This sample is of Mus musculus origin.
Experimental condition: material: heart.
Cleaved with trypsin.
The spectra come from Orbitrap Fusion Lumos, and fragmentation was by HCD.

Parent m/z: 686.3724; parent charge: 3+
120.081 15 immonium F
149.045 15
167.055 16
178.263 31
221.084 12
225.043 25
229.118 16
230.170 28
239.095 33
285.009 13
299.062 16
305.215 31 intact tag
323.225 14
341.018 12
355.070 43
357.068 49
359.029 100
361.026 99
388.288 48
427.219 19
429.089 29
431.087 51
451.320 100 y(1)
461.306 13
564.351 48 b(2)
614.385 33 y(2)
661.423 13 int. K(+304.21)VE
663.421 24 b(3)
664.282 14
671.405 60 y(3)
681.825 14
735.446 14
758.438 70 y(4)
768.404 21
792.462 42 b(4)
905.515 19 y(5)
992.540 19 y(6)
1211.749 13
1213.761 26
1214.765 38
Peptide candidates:
1) MK(+304.21)VELC(+57.02)SFSGYK(+304.21): 99%
Error: -1.4 ppm
Explained intensity: 37%
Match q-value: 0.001
Species: Mus musculus
Precursor neutral mass: 2056.095 Da
Residues the ladder does not order: M1-K2, L5-C6